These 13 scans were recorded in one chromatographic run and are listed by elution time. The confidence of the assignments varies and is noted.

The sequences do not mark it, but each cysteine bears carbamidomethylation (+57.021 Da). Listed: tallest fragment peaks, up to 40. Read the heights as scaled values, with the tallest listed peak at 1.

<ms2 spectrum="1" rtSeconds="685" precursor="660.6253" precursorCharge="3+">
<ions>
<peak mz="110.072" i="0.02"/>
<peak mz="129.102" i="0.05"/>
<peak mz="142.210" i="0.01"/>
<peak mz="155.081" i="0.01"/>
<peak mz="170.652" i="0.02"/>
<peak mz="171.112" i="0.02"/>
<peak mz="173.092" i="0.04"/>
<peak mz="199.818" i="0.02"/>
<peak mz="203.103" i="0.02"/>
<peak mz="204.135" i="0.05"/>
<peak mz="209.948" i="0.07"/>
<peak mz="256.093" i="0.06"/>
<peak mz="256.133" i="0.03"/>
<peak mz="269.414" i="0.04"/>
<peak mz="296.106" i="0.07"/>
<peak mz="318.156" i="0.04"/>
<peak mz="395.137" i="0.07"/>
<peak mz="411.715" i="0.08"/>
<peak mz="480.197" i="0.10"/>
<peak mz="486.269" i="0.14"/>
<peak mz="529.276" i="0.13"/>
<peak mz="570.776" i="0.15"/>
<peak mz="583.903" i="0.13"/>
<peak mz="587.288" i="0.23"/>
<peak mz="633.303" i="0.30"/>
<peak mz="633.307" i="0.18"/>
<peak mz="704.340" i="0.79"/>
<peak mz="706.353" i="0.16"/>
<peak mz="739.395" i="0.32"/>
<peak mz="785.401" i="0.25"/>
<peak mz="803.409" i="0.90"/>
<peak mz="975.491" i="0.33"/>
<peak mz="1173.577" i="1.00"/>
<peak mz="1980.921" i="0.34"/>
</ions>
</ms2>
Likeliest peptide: none found

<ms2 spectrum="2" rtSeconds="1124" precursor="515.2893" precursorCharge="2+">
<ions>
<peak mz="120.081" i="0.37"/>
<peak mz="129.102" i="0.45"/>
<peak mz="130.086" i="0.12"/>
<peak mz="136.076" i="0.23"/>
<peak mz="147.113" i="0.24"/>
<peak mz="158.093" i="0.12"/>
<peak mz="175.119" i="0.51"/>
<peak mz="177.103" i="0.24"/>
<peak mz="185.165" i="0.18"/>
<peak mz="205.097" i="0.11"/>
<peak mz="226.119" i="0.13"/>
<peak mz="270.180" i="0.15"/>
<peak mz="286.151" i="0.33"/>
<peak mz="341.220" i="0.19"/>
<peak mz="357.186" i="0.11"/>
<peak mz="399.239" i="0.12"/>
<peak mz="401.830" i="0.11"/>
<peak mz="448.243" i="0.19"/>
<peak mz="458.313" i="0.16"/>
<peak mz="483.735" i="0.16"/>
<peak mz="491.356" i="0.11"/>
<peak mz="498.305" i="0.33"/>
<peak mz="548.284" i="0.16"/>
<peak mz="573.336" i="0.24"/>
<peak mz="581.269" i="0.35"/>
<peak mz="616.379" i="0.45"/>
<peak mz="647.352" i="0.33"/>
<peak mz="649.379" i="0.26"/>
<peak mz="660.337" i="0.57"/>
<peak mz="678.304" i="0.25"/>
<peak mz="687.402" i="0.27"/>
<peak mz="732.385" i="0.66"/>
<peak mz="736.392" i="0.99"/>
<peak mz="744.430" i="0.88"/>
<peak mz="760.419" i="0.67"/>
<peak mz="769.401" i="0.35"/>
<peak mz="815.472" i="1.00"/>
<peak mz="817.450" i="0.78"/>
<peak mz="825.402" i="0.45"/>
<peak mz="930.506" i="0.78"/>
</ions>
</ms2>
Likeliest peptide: VDAGASAGLLR - near certain, 98%
Ion assignments:
815.472  y9
744.430  y8
930.506  y10
175.119  y1
616.379  y6
687.402  y7
458.313  y4
399.239  y9-18(2+)
158.093  y1-17

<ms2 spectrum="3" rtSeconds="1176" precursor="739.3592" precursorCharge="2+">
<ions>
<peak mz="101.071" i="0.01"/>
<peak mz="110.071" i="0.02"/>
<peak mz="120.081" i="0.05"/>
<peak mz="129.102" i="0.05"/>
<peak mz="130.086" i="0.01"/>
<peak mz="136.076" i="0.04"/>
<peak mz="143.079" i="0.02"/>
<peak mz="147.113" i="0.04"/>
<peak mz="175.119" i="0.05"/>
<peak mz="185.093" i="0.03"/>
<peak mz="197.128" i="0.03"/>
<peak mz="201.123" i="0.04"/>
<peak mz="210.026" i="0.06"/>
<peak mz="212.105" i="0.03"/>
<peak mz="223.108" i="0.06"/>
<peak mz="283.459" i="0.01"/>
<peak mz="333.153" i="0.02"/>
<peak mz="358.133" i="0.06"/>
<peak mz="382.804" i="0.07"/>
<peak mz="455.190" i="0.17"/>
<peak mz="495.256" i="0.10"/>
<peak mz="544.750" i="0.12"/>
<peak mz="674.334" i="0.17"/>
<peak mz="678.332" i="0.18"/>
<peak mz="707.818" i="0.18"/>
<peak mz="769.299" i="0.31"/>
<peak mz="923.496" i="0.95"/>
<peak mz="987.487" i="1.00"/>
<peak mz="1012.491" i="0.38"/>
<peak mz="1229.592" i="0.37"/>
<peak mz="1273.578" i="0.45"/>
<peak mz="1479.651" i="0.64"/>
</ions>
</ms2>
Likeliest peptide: none found

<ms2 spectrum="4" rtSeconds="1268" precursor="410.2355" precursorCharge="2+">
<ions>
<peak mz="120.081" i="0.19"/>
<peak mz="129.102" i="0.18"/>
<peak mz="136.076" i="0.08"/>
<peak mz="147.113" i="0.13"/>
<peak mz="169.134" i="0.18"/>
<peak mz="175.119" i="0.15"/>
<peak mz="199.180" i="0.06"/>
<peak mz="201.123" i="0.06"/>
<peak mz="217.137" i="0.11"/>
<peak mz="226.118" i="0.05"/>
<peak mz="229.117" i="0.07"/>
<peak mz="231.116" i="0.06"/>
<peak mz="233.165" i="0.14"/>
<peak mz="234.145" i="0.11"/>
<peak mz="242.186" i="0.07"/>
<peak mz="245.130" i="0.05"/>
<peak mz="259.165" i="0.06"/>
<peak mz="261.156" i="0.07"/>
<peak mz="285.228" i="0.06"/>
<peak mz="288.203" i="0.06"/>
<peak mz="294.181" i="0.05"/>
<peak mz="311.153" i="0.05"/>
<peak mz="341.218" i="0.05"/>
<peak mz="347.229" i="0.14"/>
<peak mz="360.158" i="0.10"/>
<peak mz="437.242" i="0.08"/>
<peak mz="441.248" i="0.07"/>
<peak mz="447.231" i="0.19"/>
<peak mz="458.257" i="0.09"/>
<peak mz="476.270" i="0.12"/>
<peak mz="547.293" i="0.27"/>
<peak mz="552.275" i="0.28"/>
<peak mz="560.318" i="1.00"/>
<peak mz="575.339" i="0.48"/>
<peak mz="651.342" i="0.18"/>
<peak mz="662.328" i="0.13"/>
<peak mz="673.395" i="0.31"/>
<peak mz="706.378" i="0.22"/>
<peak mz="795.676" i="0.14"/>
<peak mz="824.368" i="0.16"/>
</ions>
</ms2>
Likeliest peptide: LMVELSK - very likely, 95%
Ion assignments:
575.339  y5
706.378  y6
129.102  y1-18
347.229  y3
147.113  y1
476.270  y4
217.137  a2
234.145  y2
360.158  internal-MVE
458.257  y4-18
245.130  b2

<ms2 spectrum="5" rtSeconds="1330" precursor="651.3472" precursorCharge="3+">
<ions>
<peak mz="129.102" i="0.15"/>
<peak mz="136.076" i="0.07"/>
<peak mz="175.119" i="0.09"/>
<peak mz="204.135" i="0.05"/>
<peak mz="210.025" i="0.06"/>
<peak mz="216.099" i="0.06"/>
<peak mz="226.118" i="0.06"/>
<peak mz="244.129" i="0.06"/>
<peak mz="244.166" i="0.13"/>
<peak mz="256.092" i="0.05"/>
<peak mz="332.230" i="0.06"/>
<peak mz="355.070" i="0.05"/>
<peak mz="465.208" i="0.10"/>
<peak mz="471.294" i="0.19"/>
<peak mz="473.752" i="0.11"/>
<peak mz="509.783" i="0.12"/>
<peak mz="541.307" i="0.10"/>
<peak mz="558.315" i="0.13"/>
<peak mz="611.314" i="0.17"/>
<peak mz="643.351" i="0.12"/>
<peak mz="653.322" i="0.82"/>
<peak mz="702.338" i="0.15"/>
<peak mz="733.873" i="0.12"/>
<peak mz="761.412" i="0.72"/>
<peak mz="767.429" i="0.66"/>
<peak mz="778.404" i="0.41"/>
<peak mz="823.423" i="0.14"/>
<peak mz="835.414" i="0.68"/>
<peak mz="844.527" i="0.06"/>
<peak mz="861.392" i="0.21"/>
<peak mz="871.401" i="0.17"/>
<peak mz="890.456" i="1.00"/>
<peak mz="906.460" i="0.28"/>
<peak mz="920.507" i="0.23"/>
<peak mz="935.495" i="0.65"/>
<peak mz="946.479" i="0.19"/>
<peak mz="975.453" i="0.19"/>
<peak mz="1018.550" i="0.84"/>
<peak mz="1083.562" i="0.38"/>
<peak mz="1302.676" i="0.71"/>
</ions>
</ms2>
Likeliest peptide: no peptide assigned

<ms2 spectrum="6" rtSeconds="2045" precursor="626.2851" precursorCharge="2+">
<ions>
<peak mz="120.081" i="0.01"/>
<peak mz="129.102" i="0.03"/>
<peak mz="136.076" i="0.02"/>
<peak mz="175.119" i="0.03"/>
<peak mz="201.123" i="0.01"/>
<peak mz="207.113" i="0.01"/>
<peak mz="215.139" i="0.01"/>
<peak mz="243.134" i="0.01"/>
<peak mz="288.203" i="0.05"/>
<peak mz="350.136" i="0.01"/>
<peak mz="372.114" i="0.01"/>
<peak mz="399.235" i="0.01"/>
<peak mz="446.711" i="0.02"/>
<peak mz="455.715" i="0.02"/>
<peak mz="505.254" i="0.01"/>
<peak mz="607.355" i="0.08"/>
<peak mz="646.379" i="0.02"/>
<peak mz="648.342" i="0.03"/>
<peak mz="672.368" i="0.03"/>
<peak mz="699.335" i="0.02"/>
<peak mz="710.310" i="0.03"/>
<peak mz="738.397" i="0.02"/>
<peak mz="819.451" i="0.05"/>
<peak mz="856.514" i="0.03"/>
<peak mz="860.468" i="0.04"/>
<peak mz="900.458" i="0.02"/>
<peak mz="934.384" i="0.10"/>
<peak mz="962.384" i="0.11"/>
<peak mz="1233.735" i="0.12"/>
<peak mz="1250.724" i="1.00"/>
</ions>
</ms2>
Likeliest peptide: unassigned

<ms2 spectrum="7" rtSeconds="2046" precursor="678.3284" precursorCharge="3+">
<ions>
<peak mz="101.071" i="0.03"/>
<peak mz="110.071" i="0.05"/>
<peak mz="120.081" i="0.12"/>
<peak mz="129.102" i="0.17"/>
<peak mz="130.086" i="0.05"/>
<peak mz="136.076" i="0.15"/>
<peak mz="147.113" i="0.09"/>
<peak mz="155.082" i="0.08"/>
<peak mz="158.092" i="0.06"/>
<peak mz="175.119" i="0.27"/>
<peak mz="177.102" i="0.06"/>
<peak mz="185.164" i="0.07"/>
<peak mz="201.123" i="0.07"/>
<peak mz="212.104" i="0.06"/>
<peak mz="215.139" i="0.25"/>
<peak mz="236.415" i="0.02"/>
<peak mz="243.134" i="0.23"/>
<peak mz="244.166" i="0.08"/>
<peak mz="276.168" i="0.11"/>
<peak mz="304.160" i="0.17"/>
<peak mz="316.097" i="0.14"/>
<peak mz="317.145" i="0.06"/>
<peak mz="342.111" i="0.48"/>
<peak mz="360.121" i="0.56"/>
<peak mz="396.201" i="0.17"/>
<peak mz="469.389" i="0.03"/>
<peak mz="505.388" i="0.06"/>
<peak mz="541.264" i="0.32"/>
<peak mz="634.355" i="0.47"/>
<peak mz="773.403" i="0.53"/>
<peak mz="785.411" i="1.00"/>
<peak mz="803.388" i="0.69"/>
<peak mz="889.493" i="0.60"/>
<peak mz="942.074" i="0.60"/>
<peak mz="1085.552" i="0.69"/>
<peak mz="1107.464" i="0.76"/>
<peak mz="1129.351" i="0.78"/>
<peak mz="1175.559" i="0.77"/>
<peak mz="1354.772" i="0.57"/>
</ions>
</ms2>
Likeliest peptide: no reliable match

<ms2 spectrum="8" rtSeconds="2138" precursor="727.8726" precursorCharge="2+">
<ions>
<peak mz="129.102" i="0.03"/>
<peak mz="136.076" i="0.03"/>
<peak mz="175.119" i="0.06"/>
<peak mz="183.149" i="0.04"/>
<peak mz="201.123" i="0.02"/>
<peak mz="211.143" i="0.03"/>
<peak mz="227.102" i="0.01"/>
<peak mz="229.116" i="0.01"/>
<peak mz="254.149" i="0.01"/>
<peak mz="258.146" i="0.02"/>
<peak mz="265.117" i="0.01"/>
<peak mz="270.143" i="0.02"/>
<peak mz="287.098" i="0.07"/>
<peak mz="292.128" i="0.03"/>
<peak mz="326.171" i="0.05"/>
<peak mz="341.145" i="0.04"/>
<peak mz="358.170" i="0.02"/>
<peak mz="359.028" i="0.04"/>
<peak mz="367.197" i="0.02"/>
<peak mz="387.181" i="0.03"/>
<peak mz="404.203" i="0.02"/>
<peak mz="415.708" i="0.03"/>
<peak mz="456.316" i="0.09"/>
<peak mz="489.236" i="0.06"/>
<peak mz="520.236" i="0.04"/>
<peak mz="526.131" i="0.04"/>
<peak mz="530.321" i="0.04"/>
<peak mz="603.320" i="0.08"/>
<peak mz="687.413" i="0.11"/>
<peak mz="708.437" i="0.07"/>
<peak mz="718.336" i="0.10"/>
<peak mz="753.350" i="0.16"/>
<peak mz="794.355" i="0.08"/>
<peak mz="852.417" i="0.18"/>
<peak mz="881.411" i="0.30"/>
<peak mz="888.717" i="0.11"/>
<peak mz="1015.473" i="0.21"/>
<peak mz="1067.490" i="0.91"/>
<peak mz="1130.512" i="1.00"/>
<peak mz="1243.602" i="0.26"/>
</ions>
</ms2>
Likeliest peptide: none found

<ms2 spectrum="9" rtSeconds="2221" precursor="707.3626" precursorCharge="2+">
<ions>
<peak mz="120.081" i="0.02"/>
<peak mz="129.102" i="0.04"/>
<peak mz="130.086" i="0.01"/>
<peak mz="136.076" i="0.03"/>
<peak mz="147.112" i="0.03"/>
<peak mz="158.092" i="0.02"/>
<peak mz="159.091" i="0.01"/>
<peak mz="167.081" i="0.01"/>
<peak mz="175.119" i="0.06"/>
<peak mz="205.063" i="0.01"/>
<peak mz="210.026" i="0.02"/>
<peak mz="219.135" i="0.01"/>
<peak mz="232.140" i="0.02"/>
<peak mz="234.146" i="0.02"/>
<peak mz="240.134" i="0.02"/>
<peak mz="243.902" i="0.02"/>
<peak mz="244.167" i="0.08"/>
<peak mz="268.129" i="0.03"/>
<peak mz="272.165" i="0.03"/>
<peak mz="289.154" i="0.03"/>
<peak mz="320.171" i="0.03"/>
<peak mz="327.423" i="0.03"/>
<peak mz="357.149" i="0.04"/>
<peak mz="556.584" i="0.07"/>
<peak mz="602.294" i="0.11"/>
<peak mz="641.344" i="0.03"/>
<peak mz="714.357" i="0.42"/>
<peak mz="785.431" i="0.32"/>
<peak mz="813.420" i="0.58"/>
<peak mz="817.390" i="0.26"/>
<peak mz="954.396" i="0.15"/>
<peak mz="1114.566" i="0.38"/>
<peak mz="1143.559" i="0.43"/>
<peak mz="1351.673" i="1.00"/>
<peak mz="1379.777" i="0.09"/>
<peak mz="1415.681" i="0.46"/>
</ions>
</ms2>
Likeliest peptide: no peptide assigned

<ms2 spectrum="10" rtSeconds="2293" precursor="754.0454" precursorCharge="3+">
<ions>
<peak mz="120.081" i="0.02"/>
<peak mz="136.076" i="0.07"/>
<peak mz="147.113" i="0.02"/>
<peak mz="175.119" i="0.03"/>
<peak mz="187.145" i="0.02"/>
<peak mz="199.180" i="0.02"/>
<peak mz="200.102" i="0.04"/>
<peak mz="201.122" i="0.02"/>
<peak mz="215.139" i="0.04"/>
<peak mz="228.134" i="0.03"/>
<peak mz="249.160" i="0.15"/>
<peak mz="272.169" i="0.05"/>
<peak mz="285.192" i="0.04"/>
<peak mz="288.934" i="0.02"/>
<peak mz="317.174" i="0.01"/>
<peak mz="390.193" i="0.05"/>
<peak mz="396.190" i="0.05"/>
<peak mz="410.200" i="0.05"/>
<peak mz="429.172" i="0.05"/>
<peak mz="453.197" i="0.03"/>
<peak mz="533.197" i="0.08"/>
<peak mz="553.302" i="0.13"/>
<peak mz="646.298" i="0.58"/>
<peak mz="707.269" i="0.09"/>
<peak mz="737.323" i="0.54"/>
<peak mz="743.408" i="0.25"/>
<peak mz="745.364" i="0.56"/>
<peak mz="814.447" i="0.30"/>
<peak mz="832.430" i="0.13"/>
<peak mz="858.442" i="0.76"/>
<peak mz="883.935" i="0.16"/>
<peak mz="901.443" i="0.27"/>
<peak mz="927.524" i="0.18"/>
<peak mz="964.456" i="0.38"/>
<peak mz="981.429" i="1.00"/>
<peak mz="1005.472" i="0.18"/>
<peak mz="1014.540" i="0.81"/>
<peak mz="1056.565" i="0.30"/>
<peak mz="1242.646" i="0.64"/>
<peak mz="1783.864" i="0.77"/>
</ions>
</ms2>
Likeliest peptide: YIVTPSGEGNWELASANAKPR - very likely, 90%
Ion assignments:
1783.864  y17
1242.646  y11
1056.565  y10
814.447  y8
743.408  y7
927.524  y9
883.935  y17-17(2+)
249.160  a2
136.076  Imm-Y
272.169  y2
175.119  y1

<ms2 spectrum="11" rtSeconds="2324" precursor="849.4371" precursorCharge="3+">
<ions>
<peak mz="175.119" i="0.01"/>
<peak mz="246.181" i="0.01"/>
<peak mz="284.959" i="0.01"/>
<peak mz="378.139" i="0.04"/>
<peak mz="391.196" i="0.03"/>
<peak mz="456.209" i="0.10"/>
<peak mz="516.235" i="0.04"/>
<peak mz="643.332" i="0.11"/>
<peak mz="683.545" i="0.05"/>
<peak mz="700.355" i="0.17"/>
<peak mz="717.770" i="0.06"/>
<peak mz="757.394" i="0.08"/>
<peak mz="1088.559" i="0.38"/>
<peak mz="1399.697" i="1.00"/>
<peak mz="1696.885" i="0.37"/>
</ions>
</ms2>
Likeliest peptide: not identified

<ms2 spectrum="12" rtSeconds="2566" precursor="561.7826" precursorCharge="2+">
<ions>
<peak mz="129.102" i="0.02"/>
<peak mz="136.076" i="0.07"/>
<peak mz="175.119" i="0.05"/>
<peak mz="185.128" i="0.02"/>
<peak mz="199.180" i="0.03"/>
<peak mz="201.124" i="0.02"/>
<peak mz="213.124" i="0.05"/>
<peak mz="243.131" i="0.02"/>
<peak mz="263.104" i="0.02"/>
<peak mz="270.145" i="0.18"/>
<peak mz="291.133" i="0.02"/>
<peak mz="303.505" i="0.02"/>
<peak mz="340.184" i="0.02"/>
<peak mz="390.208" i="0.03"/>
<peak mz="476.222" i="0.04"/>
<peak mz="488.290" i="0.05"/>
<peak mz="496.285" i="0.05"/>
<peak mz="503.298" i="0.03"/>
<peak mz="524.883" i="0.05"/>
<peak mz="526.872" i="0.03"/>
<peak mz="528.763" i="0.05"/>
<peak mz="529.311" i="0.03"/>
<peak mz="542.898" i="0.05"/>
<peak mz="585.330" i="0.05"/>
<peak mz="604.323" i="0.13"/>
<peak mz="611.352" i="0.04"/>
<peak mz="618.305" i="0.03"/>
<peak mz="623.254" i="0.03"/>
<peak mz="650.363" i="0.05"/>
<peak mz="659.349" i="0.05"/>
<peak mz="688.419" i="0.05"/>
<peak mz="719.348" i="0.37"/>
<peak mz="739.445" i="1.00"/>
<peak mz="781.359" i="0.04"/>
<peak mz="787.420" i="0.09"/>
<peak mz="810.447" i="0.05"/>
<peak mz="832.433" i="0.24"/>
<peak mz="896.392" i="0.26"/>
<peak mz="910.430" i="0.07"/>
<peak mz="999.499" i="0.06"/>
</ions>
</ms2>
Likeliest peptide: no confident match

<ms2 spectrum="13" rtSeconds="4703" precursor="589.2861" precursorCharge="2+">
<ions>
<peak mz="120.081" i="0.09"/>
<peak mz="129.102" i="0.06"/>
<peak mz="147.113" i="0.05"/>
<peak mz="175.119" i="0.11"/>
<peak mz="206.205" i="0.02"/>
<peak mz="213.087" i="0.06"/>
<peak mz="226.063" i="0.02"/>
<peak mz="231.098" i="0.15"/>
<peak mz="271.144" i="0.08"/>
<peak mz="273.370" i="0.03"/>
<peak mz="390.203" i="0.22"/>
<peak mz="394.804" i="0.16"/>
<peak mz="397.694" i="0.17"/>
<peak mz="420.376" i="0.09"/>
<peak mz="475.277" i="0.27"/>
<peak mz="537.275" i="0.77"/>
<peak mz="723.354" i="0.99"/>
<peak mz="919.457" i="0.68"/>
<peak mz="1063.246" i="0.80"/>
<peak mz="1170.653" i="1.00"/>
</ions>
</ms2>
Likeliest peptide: [-17.0265]-QLTEWFQSR - likely, 80% or another sequence or form - long shot, 20%
Ion assignments:
723.354  y5
537.275  y4
390.203  y3
175.119  y1
120.081  Imm-F

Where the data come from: Source species: Chlamydomonas reinhardtii. Experimental condition: material: cells, membrane-enriched pellet; treatment: UV-B; time: 16 h; medium: High Salt Medium. Proteins were digested with trypsin. Instrument used: Q Exactive HF.